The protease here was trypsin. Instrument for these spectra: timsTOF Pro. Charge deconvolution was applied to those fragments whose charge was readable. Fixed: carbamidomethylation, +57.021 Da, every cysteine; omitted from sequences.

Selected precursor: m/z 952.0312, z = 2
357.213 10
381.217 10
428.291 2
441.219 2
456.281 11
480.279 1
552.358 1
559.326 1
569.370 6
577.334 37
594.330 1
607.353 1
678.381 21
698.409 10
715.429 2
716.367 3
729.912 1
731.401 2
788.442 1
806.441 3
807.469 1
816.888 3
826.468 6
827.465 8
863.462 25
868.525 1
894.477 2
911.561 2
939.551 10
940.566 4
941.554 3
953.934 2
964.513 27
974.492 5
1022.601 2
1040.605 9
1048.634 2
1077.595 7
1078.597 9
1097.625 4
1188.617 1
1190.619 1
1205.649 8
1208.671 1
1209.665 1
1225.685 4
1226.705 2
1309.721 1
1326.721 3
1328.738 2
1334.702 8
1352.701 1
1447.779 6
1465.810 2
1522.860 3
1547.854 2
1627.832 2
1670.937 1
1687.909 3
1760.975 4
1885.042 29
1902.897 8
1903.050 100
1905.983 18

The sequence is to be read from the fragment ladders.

The uncharged mass of the precursor at m/z 952.0312 (2+) is 1902.048 Da.

y series, reading in from the C-terminus, initial value water plus a proton (19.018):
y ion 381.217: +362.199 = an unread stretch
y ion 480.279: +99.062 = V
y ion 577.334: +97.055 = P
y ion 678.381: +101.047 = T
y ion 806.441: +128.060 = Q
y ion 863.462: +57.021 = G
y ion 964.513: +101.051 = T
y ion 1077.595: +113.082 = L/I
y ion 1205.649: +128.054 = Q
y ion 1334.702: +129.053 = E
y ion 1447.779: +113.077 = L/I
y ion 1760.975: +313.196 = an unread stretch
The whole peptide (MH+) lies 142.08 above the last y ion, matching perhaps A + A

b ladder (N-terminus first), start = proton (1.007):
b ion 357.213: +356.206 = an unread stretch
b ion 456.281: +99.068 = V
b ion 569.370: +113.089 = L/I
b ion 698.409: +129.039 = E
b ion 826.468: +128.059 = Q
b ion 939.551: +113.083 = L/I
b ion 1040.605: +101.054 = T
b ion 1097.625: +57.020 = G
b ion 1225.685: +128.060 = Q
b ion 1326.721: +101.036 = T
b ion 1522.860: +196.139 = a gap that could be P + V
The whole peptide (MH+ - H2O) lies 362.18 above the last b ion, matching an unread stretch

Between the cleavages of b 357.213 and y 1760.975, by the precursor mass: 214.13 = a gap that could be L/I + T

From these steps alone: {142.08}{214.13}VLEQLTGQTPV{362.199}. L = Leu or Ile.

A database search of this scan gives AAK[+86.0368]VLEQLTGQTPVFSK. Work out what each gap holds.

142.08: AA, 142.074 by calculation
214.13: K[+86.0368], 214.132 by calculation
362.199: FSK, 362.195 by calculation
Peptide mass: 1902.046 Da (calculated).

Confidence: 90%
Identified fragments:
357.213  b3
381.217  y3
456.281  b4
480.279  y4
559.326  y5-H2O
569.370  b5
577.334  y5
594.330  y11-H2O^2
678.381  y6
698.409  b6
788.442  y7-H2O
806.441  y7
826.468  b7
863.462  y8
911.561  a8
939.551  b8
964.513  y9
1022.601  b9-H2O
1040.605  b9
1077.595  y10
1078.597  y10 13C
1097.625  b10
1188.617  y11-NH3
1205.649  y11
1208.671  b11-NH3
1209.665  b11-NH3 13C
1225.685  b11
1309.721  b12-NH3
1326.721  b12
1334.702  y12
1447.779  y13
1522.860  b14
1760.975  y15
1903.050  parent